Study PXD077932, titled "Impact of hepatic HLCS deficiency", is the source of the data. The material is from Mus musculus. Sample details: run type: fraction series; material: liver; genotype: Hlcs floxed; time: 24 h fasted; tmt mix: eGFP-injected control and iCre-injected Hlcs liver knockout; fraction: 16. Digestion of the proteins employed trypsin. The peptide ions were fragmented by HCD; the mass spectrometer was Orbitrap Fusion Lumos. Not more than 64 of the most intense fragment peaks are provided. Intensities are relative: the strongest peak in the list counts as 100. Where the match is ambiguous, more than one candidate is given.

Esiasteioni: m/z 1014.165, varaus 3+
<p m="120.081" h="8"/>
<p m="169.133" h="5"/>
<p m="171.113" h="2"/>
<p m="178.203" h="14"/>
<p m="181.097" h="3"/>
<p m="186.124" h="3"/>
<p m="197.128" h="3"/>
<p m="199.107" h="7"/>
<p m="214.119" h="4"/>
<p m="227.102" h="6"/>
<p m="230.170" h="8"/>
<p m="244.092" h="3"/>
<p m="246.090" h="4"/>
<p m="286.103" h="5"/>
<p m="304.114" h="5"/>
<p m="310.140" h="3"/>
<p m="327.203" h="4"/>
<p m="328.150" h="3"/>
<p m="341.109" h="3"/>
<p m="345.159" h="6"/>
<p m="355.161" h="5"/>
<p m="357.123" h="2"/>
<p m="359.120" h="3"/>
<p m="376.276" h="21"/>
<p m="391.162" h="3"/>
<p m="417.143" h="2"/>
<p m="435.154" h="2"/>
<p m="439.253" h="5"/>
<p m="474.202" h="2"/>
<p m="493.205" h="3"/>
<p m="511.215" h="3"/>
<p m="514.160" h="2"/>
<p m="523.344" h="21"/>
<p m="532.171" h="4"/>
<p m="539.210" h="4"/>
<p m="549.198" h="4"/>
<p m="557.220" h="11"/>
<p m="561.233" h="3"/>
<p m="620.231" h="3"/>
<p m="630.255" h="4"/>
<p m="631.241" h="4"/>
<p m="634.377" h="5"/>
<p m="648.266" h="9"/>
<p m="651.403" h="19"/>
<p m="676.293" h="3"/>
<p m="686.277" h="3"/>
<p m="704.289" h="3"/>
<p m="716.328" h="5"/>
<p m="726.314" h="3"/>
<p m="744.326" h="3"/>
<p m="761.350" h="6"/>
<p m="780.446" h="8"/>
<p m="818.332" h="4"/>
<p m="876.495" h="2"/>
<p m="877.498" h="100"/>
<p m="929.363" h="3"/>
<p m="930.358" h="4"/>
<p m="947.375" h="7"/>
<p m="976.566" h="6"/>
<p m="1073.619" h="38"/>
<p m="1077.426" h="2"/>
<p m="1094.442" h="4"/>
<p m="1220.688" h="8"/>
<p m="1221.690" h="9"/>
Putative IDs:
1. SSEMNVLIPTEGGDFNEFPVPEQFK[+229.1629]	0.99
Formula: C134[13C]4H207N30[15N]O44S
Theoretical neutral mass: 3039.4738 Da
Intensity explained: 83%
Backbone bonds with an ion: 13 of 24
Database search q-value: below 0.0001
Species: Mus musculus
Measured neutral mass: 3039.473 Da
Stretches of unproven order: S1-E3, I8-E17
Annotation:
376.28 y1
523.34 y2
651.40 y3
780.45 y4
877.50 y5
439.25 y5++
976.57 y6
1073.62 y7
1220.69 y8
304.11 b3
435.15 b4
549.20 b5
648.27 b6
761.35 b7
634.38 y3-NH3
286.10 b3-H2O
417.14 b4-H2O
532.17 b5-NH3
630.26 b6-H2O
631.24 b6-NH3
744.33 b7-NH3
169.13 internal PV-CO
171.11 internal PT-CO
181.10 internal PT-H2O
186.12 internal NV-CO
197.13 internal PV
199.11 internal PT
214.12 internal NV
227.10 internal PE
244.09 internal NE
246.09 internal MN
310.14 internal PTE-H2O
327.20 internal NVL
328.15 internal PTE
345.16 internal MNV
355.16 internal PEQ
359.12 internal EGGD
391.16 internal FNE
474.20 internal EMNV
557.22 internal PTEGGD
120.08 immonium F
230.17 cleaved tag
1221.69 y8 isotope